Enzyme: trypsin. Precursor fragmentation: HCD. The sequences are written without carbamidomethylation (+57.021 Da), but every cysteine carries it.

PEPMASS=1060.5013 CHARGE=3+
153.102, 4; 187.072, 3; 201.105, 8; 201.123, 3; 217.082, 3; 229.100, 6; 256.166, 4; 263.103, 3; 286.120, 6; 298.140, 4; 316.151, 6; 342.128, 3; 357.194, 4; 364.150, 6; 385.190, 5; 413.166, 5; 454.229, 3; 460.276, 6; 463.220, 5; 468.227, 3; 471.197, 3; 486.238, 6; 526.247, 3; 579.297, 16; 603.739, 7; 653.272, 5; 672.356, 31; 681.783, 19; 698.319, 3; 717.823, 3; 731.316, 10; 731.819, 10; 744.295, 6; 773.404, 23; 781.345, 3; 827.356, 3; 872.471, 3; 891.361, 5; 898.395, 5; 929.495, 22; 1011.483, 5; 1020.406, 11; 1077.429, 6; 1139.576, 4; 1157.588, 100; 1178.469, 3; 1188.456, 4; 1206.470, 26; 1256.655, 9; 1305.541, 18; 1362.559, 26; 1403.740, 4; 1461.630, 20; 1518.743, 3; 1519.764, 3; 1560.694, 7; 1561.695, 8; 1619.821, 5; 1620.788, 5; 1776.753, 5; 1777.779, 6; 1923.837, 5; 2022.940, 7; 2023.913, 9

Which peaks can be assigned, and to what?
187.072: int(EG) | 201.105: int(PM-CO) | 201.123: int(VT) | 217.082: int(TD) | 229.100: int(PM) | 256.166: int(VGV) | 263.103: b2 | 286.120: int(PMG) | 298.140: int(VTD-H2O) | 316.151: int(VTD) | 342.128: int(PDE) | 364.150: int(TDF) | 385.190: int(VPMG) | 413.166: int(PDEA) | 460.276: y4 | 463.220: int(VTDF) | 471.197: b4 | 486.238: int(PMGVT) | 526.247: int(PDEAL) | 579.297: y11^2 | 603.739: b11^2 | 653.272: b12^2 | 672.356: y6 | 681.783: b13^2 | 731.316: b14^2 | 731.819: b14^2 13C | 744.295: b7 | 773.404: y7 | 872.471: y8 | 891.361: b8 | 929.495: y9 | 1020.406: b9 | 1077.429: b10 | 1139.576: y11-H2O | 1157.588: y11 | 1178.469: a11 | 1188.456: b11-H2O | 1206.470: b11 | 1256.655: y12 | 1305.541: b12 | 1362.559: b13 | 1461.630: b14 | 1518.743: y14 | 1560.694: b15 | 1561.695: b15 13C | 1923.837: b18

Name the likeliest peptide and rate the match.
{"DFAHGTDFEGEVGVVTDFVPMGVTPDEALK": "99%"}

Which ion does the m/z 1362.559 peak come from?
The signal at m/z 1362.559 corresponds to b13, namely the first 13 residues (DFAHGTDFEGEVG), charge 1+.

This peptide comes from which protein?
2-keto-4-pentenoate hydratase (AZI87_08305, A0A162GY32, Bdellovibrio bacteriovorus), residues 133 to 162; number of other genes with the same peptide: 2.

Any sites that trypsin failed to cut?
Zero.